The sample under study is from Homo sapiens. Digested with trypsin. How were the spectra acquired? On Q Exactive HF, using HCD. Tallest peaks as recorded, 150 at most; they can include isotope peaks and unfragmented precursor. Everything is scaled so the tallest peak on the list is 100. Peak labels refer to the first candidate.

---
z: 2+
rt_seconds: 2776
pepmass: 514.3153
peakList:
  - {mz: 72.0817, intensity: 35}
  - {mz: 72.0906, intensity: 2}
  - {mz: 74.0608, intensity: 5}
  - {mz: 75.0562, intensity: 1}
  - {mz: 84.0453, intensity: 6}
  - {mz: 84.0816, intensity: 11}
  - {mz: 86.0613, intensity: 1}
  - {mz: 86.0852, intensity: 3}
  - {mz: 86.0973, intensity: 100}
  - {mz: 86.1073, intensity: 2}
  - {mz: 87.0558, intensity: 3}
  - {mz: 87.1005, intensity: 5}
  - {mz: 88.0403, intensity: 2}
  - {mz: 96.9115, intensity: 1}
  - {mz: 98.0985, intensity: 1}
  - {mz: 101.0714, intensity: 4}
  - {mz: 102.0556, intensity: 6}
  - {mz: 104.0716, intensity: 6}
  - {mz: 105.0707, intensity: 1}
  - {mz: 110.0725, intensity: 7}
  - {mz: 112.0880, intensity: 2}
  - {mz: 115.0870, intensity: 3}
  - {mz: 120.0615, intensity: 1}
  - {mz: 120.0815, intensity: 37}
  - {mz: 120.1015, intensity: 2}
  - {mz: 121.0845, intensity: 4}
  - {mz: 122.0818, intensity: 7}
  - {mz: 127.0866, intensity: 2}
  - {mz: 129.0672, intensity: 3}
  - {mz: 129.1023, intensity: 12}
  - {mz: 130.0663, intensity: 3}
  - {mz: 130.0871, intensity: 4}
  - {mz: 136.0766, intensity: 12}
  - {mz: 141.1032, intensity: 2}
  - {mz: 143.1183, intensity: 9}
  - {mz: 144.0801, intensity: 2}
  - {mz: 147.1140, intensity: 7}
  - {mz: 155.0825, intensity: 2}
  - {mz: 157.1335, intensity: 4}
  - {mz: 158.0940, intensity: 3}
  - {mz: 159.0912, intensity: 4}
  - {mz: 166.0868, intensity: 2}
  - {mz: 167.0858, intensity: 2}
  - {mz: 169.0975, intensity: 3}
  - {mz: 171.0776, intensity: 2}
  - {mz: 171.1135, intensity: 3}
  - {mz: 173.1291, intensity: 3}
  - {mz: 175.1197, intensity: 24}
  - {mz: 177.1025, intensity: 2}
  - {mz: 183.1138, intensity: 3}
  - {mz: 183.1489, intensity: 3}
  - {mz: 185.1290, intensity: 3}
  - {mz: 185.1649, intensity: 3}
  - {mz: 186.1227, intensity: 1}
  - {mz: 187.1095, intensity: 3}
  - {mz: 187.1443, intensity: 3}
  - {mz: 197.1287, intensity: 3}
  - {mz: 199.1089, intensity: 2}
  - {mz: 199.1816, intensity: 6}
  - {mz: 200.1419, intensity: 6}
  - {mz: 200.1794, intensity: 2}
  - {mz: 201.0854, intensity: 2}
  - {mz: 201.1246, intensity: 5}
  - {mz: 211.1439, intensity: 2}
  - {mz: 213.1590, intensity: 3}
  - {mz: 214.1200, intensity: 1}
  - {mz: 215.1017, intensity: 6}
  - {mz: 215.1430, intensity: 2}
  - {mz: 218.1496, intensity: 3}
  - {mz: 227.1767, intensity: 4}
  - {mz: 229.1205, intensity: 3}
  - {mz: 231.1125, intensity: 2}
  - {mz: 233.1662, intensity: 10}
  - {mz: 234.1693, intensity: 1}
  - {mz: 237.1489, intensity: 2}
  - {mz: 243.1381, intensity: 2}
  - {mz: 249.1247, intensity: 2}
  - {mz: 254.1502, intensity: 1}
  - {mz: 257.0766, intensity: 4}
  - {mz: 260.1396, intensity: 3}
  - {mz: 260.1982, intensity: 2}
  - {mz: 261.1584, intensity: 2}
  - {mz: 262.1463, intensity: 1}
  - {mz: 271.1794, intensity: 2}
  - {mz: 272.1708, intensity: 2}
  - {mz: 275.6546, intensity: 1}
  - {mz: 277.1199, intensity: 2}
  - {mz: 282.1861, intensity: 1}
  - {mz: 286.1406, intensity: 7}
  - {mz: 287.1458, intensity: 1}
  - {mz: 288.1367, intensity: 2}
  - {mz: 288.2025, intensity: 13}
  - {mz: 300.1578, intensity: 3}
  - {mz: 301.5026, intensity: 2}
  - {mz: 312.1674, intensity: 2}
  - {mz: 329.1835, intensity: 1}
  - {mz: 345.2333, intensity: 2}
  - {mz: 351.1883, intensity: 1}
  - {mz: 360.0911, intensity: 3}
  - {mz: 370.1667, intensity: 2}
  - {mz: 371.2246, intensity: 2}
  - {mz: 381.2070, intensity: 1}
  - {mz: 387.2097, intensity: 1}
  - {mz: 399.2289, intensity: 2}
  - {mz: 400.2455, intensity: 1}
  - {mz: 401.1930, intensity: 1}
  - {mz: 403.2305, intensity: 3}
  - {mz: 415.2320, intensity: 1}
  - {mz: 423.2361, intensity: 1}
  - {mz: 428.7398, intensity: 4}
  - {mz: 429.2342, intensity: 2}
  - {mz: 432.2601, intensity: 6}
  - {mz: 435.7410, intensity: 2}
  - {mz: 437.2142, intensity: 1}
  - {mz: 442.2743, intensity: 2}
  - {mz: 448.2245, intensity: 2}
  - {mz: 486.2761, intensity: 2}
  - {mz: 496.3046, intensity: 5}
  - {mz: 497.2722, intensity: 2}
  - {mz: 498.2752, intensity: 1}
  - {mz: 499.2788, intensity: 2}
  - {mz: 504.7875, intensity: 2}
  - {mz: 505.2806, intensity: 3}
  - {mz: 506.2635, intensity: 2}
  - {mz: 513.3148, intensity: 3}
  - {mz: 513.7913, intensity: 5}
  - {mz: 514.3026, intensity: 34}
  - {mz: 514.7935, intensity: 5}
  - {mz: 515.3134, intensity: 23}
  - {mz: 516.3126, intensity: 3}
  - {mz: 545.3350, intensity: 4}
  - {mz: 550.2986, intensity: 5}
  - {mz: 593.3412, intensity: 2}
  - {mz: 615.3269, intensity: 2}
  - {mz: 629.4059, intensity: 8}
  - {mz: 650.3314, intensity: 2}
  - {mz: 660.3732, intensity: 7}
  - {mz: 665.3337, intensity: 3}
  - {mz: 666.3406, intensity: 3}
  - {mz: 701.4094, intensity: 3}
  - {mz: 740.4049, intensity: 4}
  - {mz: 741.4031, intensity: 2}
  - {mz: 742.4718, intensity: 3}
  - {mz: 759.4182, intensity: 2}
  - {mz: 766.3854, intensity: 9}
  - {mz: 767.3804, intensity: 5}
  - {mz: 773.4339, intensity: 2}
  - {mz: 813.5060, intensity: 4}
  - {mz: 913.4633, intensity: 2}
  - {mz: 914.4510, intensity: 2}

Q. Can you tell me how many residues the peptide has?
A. Its length is 9 residues.

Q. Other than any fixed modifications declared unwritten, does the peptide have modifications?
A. No, nothing to report.

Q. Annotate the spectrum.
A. {"72.0817": "imm V", "86.0973": "imm L/I", "87.1005": "imm L/I 13C", "88.0403": "imm D", "112.0880": "imm R-NH3", "158.0940": "y1-NH3", "175.1197": "y1", "187.1095": "a2", "215.1017": "b2", "271.1794": "y2-NH3", "286.1406": "b3", "287.1458": "b3 13C", "288.2025": "y2", "300.1578": "DAL internal", "381.2070": "b4-H2O", "399.2289": "b4", "403.2305": "y3", "499.2788": "y4-NH3", "629.4059": "y5", "740.4049": "b7", "741.4031": "b7 13C", "742.4718": "y6", "813.5060": "y7"}

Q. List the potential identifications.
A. VDALLLDLR
Confidence: very high

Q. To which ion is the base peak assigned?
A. Peak m/z 86.0973 -> imm L/I: the immonium ion of leucine or isoleucine.

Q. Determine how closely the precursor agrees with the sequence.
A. The m/z should be 514.3109 in theory, so the error is +8.5 ppm.

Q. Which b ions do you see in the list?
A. b2, b3, b4 and b7.

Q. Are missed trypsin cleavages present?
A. Missed cleavages: none.